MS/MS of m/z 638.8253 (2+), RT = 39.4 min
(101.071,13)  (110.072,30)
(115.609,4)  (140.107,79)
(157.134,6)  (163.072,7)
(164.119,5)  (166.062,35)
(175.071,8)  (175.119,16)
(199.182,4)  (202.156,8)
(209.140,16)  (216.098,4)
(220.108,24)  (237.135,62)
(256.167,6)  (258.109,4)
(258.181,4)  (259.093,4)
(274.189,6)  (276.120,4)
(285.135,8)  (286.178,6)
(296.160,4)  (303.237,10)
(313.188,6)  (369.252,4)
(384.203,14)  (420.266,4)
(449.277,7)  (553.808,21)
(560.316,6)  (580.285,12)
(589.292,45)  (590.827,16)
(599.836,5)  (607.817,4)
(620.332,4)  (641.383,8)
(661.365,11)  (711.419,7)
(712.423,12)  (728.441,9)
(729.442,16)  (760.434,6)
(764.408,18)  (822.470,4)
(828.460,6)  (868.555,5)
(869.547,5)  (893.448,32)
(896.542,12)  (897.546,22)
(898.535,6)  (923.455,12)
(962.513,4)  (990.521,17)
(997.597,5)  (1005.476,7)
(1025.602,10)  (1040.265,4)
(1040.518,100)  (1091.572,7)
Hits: {"VHFEK[+56.0262]YNQR": "strong, 90%"}
Mods: propionylation on K5 | Precursor mass error: +0.0 ppm | Intensity explained: 41% | Bonds covered: 6 of 8 | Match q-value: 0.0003 | Protein match: Pseudouridylate synthase 1 homolog (PUS1, Q9Y606) | Residues: 338-346 | Taxon: Homo sapiens
Ion assignments: 175.119 y1 | 580.285 y4 | 764.408 y5 | 893.448 y6 | 1040.518 y7 | 589.292 y8(2+) | 237.135 b2 | 384.203 b3 | 209.140 a2 | 101.071 Imm-Q | 110.072 Imm-H

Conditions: The sample under study is from Homo sapiens. Sample details: strain: U2OS; material: cells (histone gel bands from total extract). The enzyme used for digestion was trypsin. These are HCD spectra acquired on Q Exactive HF.